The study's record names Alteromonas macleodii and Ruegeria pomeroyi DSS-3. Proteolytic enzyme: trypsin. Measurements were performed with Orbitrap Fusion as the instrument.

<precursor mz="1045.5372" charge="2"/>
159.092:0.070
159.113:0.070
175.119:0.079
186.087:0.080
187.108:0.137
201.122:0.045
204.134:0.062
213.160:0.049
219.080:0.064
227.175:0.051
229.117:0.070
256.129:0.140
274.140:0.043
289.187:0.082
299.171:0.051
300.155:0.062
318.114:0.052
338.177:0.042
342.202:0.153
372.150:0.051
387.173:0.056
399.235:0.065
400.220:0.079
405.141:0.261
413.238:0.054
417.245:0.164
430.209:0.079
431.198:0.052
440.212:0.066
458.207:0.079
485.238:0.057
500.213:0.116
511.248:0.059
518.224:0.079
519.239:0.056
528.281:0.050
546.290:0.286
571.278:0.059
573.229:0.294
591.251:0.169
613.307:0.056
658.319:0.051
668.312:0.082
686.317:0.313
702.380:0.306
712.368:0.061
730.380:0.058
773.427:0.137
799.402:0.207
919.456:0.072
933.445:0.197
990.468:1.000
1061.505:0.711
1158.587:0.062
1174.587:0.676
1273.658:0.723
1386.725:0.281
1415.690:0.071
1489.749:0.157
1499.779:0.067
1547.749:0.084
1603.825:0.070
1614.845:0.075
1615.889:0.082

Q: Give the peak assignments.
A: {"159.113": "a(2)", "187.108": "b(2)", "201.122": "y(2)-NH3", "213.160": "internal-IV", "219.080": "internal-SM", "227.175": "internal-LI", "229.117": "internal-DL", "256.129": "b(3)-H2O", "274.140": "b(3)", "289.187": "y(3)", "300.155": "internal-ADL", "318.114": "internal-MAD", "342.202": "internal-DLI", "387.173": "b(4)-H2O", "399.235": "y(4)-H2O", "400.220": "y(4)-NH3", "405.141": "internal-SMAD", "413.238": "internal-ADLI", "417.245": "y(4)", "431.198": "internal-MADL", "458.207": "b(5)-H2O", "528.281": "y(5)-H2O", "546.290": "y(5)", "573.229": "b(6)-H2O", "591.251": "b(6)", "686.317": "b(7)-H2O", "702.380": "y(7)", "799.402": "b(8)-H2O", "933.445": "y(9)", "990.468": "y(10)", "1061.505": "y(11)", "1174.587": "y(12)", "1273.658": "y(13)", "1386.725": "y(14)", "1614.845": "y(16)"}

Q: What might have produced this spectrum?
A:
- SVSMADLIVLAGC[Carbamidomethyl]AGVEQAAK - 0.99

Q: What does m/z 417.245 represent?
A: At m/z 417.245: y(4), corresponding to the last 4 residues (QAAK), charge 1+.

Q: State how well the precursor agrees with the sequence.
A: Theoretical m/z = 1045.5347, thus error = +2.4 ppm.

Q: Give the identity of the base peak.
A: Peak m/z 990.468 -> y(10): the last 10 residues (GCAGVEQAAK), charge 1+.

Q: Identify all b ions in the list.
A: b2, b3 and b6.